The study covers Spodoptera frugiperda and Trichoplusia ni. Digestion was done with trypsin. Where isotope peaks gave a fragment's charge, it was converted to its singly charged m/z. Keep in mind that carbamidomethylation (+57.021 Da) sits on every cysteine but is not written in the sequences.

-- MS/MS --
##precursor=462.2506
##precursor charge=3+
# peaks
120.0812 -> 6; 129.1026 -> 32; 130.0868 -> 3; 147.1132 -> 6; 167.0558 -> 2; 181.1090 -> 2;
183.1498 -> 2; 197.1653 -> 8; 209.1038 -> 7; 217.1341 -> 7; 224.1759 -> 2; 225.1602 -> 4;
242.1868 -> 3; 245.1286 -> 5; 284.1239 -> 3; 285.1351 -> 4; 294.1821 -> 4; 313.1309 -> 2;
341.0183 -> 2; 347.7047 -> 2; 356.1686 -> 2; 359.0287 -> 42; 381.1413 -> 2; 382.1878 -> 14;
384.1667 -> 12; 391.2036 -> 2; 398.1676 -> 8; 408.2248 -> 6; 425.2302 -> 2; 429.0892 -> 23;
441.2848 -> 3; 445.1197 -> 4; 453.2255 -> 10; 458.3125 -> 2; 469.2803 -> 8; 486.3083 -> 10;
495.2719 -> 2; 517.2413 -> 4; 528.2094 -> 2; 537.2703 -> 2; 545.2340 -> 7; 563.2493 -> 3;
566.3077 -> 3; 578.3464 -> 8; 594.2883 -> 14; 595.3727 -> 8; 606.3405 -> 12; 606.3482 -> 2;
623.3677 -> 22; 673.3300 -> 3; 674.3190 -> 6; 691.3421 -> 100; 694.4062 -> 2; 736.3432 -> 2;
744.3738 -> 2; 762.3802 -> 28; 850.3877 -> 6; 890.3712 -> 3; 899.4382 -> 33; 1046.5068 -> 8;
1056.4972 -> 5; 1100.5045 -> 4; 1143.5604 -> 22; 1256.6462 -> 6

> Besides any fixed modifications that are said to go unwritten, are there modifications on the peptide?
No modification to report.

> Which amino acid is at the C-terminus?
Lysine (K).

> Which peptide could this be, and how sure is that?
KLPFHAPGENFK, probability 0.99

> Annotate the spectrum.
147.1132,y1
294.1821,y2
408.2248,y3
537.2703,y4
594.2883,y5
691.3421,y6
762.3802,y7
899.4382,y8
1046.5068,y9
1143.5604,y10
1256.6462,y11
242.1868,b2
486.3083,b4
623.3677,b5
694.4062,b6
347.7047,b6 2+
129.1026,y1-H2O
130.0868,y1-NH3
673.3300,y6-H2O
674.3190,y6-NH3
744.3738,y7-H2O
224.1759,b2-H2O
225.1602,b2-NH3
469.2803,b4-NH3
606.3405,b5-NH3
458.3125,a4
595.3727,a5
181.1090,internal HA-CO
209.1038,internal HA
217.1341,internal PF-CO
245.1286,internal PF
284.1239,internal PGE
285.1351,internal FH
382.1878,internal PFH
398.1676,internal PGEN
453.2255,internal PFHA
495.2719,internal LPFH
545.2340,internal PGENF
120.0812,immonium F